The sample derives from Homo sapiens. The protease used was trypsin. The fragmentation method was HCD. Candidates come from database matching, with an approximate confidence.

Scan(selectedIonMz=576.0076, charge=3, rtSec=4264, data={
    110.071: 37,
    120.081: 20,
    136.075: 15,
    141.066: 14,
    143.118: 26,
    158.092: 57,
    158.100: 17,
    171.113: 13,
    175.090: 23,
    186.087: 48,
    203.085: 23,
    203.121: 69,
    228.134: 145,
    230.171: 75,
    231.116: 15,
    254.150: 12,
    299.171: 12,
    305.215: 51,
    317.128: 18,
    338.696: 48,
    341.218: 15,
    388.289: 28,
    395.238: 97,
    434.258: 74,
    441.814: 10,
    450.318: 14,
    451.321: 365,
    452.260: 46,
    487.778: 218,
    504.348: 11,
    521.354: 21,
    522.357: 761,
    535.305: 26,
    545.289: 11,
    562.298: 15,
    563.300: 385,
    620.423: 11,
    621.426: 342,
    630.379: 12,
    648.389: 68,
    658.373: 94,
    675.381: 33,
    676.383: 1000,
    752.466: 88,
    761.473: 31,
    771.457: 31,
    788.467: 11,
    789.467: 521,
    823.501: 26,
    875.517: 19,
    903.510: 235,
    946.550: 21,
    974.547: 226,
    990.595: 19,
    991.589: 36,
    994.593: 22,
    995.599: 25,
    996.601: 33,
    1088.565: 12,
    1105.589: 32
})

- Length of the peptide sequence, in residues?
  10 amino acid residues.

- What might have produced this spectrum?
  (tmtpro)-EELLNAMVAK(tmtpro)
Chance of being right: 0.99

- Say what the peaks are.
  VA-CO internal = 143.12 | NA-CO internal = 158.09 | VA internal = 171.11 | AM-CO internal = 175.09 | NA internal = 186.09 | AM internal = 203.09 | MV-CO internal = 203.12 | LN internal = 228.13 | MV internal = 231.12 | LNA internal = 299.17 | intact tag = 305.22 | NAM internal = 317.13 | LLN internal = 341.22 | b1 = 434.26 | y1 = 451.32 | y2-H2O = 504.35 | y2 = 522.36 | a2 = 535.31 | b2-H2O = 545.29 | b2 = 563.30 | y3 = 621.43 | a3 = 648.39 | b3-H2O = 658.37 | b3 = 676.38 | y4 = 752.47 | a4 = 761.47 | b4-H2O = 771.46 | b4 = 789.47 | y5 = 823.50 | a5 = 875.52 | b5 = 903.51 | a6 = 946.55 | b6 = 974.55 | b7-NH3 = 1088.57 | b7 = 1105.59

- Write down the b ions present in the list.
  b1, b2, b3, b4, b5, b6 and b7.

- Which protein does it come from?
  Coronin-7 (CORO7, P57737), residues 894 to 903.

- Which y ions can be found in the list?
  y1, y2, y3, y4 and y5.